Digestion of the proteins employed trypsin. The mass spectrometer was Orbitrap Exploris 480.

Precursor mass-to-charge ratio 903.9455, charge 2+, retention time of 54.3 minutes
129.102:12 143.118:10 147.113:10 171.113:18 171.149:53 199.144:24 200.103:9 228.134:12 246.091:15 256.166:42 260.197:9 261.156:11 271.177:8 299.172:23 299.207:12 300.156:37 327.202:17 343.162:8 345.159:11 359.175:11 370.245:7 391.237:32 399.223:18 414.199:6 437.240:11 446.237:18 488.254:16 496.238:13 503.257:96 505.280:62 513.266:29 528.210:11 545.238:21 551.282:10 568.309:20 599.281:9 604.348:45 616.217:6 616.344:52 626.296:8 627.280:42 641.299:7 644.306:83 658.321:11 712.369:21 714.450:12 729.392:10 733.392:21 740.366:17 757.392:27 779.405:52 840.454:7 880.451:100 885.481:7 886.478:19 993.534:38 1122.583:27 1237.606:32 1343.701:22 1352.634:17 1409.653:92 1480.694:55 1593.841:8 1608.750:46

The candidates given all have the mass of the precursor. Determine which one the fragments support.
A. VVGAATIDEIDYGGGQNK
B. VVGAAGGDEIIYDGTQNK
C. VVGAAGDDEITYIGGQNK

(C)
Matching b and y ions: 10 for A, 9 for B and 17 for C.

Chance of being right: 99%
Fragment ions:
| m/z | ion |
|---|---|
| 129.102 | y1-H2O |
| 143.118 | internal-IG-CO |
| 147.113 | y1 |
| 171.113 | internal-IG |
| 171.149 | a2 |
| 199.144 | b2 |
| 200.103 | internal-GAA |
| 228.134 | internal-VGA |
| 256.166 | b3 |
| 261.156 | y2 |
| 299.172 | internal-VGAA |
| 299.207 | a4 |
| 327.202 | b4 |
| 446.237 | y4 |
| 503.257 | y5 |
| 616.344 | y6 |
| 779.405 | y7 |
| 880.451 | y8 |
| 993.534 | y9 |
| 1122.583 | y10 |
| 1237.606 | y11 |
| 1352.634 | y12 |
| 1409.653 | y13 |
| 1480.694 | y14 |
| 1608.750 | y16 |